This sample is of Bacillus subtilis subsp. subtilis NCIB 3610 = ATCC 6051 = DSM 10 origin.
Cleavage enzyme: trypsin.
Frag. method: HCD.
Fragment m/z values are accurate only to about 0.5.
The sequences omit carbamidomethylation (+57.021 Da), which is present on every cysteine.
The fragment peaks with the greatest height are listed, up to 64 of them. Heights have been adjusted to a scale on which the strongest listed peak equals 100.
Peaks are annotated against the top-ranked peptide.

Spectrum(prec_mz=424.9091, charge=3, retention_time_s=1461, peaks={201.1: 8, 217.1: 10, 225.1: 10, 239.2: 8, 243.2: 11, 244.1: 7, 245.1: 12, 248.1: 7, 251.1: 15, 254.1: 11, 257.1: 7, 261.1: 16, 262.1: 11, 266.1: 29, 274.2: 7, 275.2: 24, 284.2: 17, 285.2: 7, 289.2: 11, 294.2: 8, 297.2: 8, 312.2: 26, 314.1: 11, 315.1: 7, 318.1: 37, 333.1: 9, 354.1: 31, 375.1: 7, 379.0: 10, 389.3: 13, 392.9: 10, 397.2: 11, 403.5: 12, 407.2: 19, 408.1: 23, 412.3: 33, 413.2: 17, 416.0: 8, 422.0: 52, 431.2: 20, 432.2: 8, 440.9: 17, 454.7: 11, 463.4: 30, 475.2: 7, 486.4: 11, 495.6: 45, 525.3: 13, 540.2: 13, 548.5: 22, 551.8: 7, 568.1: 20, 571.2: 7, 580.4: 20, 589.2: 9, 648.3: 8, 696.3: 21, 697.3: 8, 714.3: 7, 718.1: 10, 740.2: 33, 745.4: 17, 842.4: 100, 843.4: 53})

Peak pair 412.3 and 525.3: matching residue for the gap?
Observed difference: 113.0. Matching residue: leucine or isoleucine (L/I). Residue mass: 113.1.

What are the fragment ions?
y2 +KK (275.2), y3 +H (412.3), y4 +I (525.3), y6 +GY (745.4), y7 +P (842.4), y7^2 (422.0), y8^2 +M(+15.99) (495.6), y9^2 +I (551.8), y10^2 +G (580.4), b3 +IGI (284.2), y2-H2O (257.1), b4 or b8^2 (431.2), y7 iso1 (843.4)

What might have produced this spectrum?
IGIM(+15.99)PGYIHKK, 99%

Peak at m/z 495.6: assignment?
m/z: 495.6 | Ion: y8^2 | Description: the last 8 residues (MPGYIHKK), charge 2+